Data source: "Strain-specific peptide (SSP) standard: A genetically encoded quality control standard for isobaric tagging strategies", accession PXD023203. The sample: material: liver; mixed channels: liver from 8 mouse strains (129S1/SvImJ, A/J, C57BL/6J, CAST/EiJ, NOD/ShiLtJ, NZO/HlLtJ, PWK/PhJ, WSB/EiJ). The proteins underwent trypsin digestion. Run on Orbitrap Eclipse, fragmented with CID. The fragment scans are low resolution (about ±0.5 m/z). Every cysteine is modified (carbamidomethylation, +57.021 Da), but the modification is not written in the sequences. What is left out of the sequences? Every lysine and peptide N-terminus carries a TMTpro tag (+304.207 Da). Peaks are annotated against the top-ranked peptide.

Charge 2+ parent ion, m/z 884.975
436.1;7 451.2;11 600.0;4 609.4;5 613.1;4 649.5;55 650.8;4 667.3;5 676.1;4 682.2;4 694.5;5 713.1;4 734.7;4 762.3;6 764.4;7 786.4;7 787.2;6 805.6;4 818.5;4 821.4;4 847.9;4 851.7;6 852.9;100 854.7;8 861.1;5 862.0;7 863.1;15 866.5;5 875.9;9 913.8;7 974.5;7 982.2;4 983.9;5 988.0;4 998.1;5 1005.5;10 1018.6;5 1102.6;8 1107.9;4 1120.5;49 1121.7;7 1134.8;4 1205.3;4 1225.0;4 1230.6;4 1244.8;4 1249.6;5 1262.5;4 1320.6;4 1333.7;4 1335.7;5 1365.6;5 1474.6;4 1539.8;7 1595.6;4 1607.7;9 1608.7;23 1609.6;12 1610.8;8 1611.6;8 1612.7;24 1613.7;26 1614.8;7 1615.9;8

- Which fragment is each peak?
  436.1 -> b1; 451.2 -> y1; 649.5 -> y3; 667.3 -> y9 2+; 762.3 -> b3; 764.4 -> y4; 821.4 -> a4; 863.1 -> y5; 875.9 -> precursor-H2O 2+; 1005.5 -> b6; 1102.6 -> b7-H2O; 1120.5 -> b7; 1333.7 -> y9

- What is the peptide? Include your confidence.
  MYYSGVDPTK, 99%

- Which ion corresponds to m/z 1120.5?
  You are looking at b7 at m/z 1120.5, which corresponds to the first 7 residues (MYYSGVD), charge 1+.

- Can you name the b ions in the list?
  b1, b3, b6 and b7.

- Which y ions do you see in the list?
  y1, y3, y4, y5 and y9.

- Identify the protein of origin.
  Ceruloplasmin (Cp, Q61147), residues 533 to 542.